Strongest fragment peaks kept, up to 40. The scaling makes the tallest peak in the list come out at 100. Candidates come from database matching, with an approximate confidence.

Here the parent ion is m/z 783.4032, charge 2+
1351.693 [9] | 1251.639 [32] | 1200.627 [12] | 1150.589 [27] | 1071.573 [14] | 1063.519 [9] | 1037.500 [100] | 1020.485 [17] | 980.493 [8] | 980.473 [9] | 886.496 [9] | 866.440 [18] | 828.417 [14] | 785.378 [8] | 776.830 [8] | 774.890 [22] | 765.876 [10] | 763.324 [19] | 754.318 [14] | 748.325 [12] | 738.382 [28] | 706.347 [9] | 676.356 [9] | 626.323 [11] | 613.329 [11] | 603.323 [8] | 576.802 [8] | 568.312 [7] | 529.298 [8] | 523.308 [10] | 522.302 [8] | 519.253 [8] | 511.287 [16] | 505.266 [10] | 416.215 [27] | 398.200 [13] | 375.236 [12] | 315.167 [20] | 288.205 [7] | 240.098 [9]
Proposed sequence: SQVTLGNQSEFSLR
Confidence: 50%
Could also be: SQVTIGNQSEFSLR (50%)
Interpreted peaks for the first candidate: 288.205 is y_2, 375.236 is y_3, 522.302 is y_4, 738.382 is y_6, 866.440 is y_7, 980.473 is y_8, 1037.500 is y_9, 519.253 is y_9++, 1150.589 is y_10, 1251.639 is y_11, 626.323 is y_11++, 315.167 is b_3, 416.215 is b_4, 529.298 is b_5, 828.417 is b_8, 1020.485 is y_9-NH3, 398.200 is b_4-H2O, 511.287 is b_5-H2O, 568.312 is b_6-H2O, 774.890 is precursor-NH3++

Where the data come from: The sample under study is from Adineta vaga. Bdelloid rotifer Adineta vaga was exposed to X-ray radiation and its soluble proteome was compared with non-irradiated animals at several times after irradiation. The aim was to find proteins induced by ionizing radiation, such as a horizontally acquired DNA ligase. Sample conditions: material: whole animal soluble protein extract. Proteolysis: trypsin. Note that the instrument was timsTOF Pro.